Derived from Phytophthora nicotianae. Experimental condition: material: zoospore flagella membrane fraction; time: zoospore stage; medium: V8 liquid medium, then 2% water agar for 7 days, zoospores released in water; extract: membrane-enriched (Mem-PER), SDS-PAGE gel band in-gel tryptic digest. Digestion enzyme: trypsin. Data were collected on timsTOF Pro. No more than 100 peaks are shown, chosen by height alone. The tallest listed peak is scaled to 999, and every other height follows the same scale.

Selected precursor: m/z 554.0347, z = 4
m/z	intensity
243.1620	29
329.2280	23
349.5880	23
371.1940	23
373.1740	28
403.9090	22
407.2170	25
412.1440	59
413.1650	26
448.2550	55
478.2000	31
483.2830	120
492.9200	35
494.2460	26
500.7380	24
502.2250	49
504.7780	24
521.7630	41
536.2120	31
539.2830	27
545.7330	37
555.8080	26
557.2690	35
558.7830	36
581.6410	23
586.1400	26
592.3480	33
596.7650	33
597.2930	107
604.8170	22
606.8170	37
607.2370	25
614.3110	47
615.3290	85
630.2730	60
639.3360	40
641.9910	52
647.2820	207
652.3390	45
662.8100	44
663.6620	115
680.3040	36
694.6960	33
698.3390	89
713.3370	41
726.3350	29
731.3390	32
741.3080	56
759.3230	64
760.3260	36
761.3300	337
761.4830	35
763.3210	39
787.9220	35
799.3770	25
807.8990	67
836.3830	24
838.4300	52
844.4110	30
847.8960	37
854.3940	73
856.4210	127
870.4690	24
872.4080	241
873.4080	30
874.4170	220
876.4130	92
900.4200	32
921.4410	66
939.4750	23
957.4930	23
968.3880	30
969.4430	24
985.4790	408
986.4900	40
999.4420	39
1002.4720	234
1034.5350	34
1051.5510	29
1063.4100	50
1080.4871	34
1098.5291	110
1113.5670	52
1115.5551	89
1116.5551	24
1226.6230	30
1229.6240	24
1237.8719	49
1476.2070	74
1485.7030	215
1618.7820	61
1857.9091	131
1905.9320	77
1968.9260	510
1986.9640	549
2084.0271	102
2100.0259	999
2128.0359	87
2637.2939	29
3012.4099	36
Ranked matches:
1. LLEDKEQELLQLNSM(ox)HEK: 99%
Formula: C94H157N25O34S; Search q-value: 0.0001; Source protein: V-type proton ATPase subunit a (AM588_10008966, W2HWQ2); Residues: 112-129; Residues whose order the peaks leave open: E6-E8, S14-K18
Peak assignments: [(371.1940, "internal QEL"), (373.1740, "internal EDK"), (581.6410, "y14 3+"), (647.2820, "y5"), (761.3300, "y6"), (799.3770, "y13-NH3 2+"), (807.8990, "y13 2+"), (838.4300, "b7-H2O"), (874.4170, "y7"), (957.4930, "a8"), (985.4790, "b8"), (986.4900, "b8 13C"), (1002.4720, "y8"), (1051.5510, "y9-CH4SO"), (1098.5291, "y9-NH3"), (1115.5551, "y9"), (1116.5551, "y9 13C"), (1857.9091, "y15"), (1968.9260, "y16-H2O"), (1986.9640, "y16"), (2100.0259, "y17")]